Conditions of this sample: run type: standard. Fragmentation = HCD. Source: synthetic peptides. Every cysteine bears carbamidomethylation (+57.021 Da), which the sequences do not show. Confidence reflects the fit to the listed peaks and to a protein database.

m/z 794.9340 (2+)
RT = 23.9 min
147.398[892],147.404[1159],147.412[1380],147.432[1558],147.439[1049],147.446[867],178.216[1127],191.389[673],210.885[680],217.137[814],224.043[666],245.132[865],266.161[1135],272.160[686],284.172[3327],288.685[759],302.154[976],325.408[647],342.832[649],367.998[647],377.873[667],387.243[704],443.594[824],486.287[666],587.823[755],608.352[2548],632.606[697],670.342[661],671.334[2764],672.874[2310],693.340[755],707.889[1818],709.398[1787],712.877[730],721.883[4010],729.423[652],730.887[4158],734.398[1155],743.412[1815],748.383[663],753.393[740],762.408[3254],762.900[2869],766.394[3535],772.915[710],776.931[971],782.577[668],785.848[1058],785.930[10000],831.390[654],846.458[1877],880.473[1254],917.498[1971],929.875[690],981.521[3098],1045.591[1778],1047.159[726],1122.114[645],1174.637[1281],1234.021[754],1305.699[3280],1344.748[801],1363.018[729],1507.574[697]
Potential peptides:
  MLGLEKAHTPQVHK (confident)
Mods: none
Chemical formula: C70H117N21O19S
Error: -1.3 ppm
Share of listed intensity explained: 50%
Observed mass: 1587.853 Da
Interpreted peaks: {"284.172": "y2", "608.352": "y5", "709.398": "y6", "846.458": "y7", "917.498": "y8", "1045.591": "y9", "1174.637": "y10", "587.823": "y10++", "1344.748": "y12", "672.874": "y12++", "729.423": "y13++", "245.132": "b2", "302.154": "b3", "743.412": "b7", "880.473": "b8", "981.521": "b9", "1305.699": "b12", "721.883": "b13++", "266.161": "y2-H2O", "712.877": "b13-H2O++", "217.137": "a2", "785.930": "p-H2O++"}